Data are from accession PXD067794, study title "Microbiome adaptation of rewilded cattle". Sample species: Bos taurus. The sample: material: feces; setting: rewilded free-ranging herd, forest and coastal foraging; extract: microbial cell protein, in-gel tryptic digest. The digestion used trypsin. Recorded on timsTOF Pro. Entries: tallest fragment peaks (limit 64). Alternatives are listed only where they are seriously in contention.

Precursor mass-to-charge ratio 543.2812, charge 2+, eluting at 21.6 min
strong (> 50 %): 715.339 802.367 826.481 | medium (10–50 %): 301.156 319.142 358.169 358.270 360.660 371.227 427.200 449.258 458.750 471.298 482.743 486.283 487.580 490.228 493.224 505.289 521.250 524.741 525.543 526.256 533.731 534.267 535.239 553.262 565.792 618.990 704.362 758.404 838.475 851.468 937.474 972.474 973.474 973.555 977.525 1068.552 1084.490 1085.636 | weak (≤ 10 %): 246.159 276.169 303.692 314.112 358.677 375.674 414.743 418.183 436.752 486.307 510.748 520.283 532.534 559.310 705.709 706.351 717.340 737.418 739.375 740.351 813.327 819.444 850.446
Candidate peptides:
#1 LGLSPQEDAR - almost certain, 98%
PTMs: none | Chemical formula: C45H76N14O17 | Cleavages seen: 5 of 9 | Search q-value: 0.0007 | Measured neutral mass: 1084.548 Da
Assigned peaks: 246.159 (y2), 358.169 (y6(2+)), 371.227 (b4), 490.228 (y4), 715.339 (y6), 802.367 (y7), 972.474 (y9)